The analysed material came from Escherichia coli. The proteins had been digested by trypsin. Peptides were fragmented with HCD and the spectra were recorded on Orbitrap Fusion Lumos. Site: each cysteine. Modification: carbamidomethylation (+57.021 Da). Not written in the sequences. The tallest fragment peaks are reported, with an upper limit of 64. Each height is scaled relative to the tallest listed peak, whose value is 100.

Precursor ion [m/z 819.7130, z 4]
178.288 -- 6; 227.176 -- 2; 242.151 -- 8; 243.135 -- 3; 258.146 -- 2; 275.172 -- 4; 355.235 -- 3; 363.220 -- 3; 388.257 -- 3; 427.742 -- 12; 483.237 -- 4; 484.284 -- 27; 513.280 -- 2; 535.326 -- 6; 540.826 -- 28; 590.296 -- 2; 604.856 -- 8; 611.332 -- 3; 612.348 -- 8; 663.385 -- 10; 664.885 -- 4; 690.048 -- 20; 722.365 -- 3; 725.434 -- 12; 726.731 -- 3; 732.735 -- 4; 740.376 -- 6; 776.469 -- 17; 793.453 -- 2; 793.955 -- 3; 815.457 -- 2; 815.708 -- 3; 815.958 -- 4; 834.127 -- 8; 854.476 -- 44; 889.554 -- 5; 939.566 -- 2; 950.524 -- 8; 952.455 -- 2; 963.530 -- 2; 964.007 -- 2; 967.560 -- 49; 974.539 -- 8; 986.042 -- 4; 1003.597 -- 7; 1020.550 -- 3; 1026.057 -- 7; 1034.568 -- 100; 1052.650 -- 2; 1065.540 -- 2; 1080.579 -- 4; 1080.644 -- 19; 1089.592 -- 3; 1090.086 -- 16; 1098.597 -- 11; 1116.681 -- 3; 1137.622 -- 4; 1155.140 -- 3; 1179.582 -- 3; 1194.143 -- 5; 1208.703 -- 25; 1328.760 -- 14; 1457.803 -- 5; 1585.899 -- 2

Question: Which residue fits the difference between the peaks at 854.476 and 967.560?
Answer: The gap equals 113.084 and corresponds to leucine or isoleucine (L/I), which has a residue mass of 113.084.

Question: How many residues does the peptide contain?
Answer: The peptide has 27 residues.

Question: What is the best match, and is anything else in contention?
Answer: RLNEVIELLQPAWQKEPDLNLLQFLQK
Probability: 0.99
Could also be: none found

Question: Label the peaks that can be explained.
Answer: 227.176 -> LL internal, 242.151 -> LQ internal, 243.135 -> IE internal, 258.146 -> y2-NH3, 275.172 -> y2, 355.235 -> LLQ internal, 363.220 -> b6^2+, 388.257 -> y3, 427.742 -> b7^2+, 483.237 -> QPAW internal, 484.284 -> b8^2+, 513.280 -> b4, 535.326 -> y4, 540.826 -> b9^2+, 604.856 -> b10^2+, 611.332 -> PAWQK internal, 612.348 -> b5, 663.385 -> y5, 664.885 -> y11^2+, 690.048 -> y17^3+, 725.434 -> b6, 732.735 -> y18^3+, 740.376 -> PAWQKE internal, 776.469 -> y6, 793.453 -> y13^2+, 793.955 -> y13^2+ isotope, 815.457 -> parent-NH3^4+, 815.708 -> parent-NH3^4+ isotope, 815.958 -> parent-NH3^4+ 2nd isotope, 834.127 -> b21^3+, 854.476 -> b7, 889.554 -> y7, 939.566 -> a8, 950.524 -> y15^2+, 963.530 -> b24^3+, 967.560 -> b8, 974.539 -> b16^2+, 986.042 -> y16^2+, 1003.597 -> y8, 1026.057 -> y17-NH3^2+, 1034.568 -> y17^2+, 1052.650 -> a9, 1080.579 -> b18^2+, 1080.644 -> b9, 1089.592 -> y18-H2O^2+, 1090.086 -> y18-NH3^2+, 1098.597 -> y18^2+, 1116.681 -> y9, 1155.140 -> y19^2+, 1194.143 -> b20^2+, 1208.703 -> b10, 1328.760 -> y11, 1457.803 -> y12, 1585.899 -> y13

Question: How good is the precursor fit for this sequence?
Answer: The theoretical m/z is 819.7092, which gives an error of +4.6 ppm.